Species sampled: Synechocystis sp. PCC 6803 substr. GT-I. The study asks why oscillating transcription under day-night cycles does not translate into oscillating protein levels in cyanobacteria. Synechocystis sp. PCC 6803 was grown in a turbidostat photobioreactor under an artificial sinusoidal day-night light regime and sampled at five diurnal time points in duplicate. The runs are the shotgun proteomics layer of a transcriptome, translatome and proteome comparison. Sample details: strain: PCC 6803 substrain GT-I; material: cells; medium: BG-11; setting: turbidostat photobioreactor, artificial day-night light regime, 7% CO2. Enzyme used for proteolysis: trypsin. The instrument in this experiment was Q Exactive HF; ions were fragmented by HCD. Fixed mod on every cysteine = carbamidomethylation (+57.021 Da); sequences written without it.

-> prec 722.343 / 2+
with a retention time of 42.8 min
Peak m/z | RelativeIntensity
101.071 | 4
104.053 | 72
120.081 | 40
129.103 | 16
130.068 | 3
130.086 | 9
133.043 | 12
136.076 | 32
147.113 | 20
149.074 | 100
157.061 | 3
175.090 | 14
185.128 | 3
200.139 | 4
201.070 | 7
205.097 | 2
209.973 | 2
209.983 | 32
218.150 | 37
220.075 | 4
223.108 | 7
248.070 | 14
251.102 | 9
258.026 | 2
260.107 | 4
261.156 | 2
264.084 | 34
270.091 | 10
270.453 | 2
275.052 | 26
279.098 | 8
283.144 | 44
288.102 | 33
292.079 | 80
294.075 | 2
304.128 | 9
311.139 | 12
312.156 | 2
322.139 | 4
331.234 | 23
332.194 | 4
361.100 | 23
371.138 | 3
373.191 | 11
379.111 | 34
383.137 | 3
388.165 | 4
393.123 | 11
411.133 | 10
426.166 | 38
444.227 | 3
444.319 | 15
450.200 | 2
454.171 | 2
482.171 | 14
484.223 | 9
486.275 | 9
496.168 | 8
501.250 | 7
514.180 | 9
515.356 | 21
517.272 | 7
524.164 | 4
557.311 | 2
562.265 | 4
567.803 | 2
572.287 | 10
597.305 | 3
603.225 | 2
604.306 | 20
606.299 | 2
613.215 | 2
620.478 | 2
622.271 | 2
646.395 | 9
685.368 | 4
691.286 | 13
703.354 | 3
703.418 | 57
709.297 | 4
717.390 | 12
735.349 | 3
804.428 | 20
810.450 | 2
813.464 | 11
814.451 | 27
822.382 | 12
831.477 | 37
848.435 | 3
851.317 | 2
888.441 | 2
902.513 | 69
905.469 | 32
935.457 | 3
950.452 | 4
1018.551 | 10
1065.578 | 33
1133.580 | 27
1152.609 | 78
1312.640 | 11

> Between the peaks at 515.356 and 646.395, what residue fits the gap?
That is a gap of 131.039, so it matches methionine (M) (residue mass 131.040).

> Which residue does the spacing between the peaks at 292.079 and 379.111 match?
The gap is 87.032, which matches serine (S), residue mass 87.032.

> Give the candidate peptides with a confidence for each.
MCSYAQGMALIAK
Chance of being right: 0.99

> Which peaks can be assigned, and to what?
- 101.071: immonium Q
- 104.053: immonium M
- 129.103: y1-H2O
- 130.086: y1-NH3
- 133.043: immonium C(cam)
- 136.076: immonium Y
- 147.113: y1
- 185.128: AL internal
- 200.139: y2-H2O
- 218.150: y2
- 220.075: CS-CO internal
- 223.108: SY-CO internal
- 248.070: CS internal
- 251.102: SY internal
- 260.107: GMA internal
- 264.084: a2
- 292.079: b2
- 304.128: SYA-H2O internal
- 322.139: SYA internal
- 331.234: y3
- 361.100: b3-H2O
- 373.191: GMAL internal
- 379.111: b3
- 388.165: AQGM internal
- 393.123: CSY-H2O internal
- 411.133: CSY internal
- 444.319: y4
- 450.200: SYAQ internal
- 482.171: CSYA internal
- 515.356: y5
- 524.164: b4-H2O
- 567.803: y11-H2O^2+
- 613.215: b5
- 646.395: y6
- 703.418: y7
- 814.451: y8-NH3
- 831.477: y8
- 902.513: y9
- 1065.578: y10
- 1152.609: y11
- 1312.640: y12
Probable co-eluting peptide: FYDLTSISGQANK, 2+, precursor 722.36. Ions: y2 261.156, b2 311.139, y3 332.194, b3 426.166, y5 517.272, y6 604.306, y7 717.390, y9 905.469, y10 1018.551, y11 1133.580